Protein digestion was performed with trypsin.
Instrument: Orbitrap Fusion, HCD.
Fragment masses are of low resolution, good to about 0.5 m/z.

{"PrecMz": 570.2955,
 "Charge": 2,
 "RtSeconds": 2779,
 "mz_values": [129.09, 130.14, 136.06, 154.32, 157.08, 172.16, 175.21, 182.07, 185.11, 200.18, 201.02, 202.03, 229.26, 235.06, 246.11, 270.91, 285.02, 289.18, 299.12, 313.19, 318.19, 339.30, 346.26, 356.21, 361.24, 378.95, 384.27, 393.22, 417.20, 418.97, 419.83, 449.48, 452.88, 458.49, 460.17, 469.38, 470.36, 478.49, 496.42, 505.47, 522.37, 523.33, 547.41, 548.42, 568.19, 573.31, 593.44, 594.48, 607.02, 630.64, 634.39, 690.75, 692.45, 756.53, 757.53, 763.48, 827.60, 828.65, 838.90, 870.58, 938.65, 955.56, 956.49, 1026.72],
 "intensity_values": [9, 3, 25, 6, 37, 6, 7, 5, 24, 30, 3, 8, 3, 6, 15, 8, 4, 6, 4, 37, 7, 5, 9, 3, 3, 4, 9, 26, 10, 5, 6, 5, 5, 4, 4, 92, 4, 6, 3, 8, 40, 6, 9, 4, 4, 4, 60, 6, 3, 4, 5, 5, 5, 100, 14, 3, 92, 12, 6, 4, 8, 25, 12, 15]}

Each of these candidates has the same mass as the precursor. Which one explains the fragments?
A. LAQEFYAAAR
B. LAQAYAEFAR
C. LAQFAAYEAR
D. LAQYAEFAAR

B - LAQAYAEFAR.

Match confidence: 99%
Peak assignments: y1 (175.21), y2 (246.11), y3 (393.22), y4 (522.37), y5 (593.44), y6 (756.53), y6++ (378.95), y7 (827.60), y8 (955.56), y8++ (478.49), y9 (1026.72), b2 (185.11), b3 (313.19), b4 (384.27), b5 (547.41), y2-NH3 (229.26), y8-H2O++ (469.38), a2 (157.08), a4 (356.21), imm Y (136.06), y4 isotope (523.33), b5 isotope (548.42), y5 isotope (594.48), y6 isotope (757.53), y7 isotope (828.65), y8 isotope (956.49)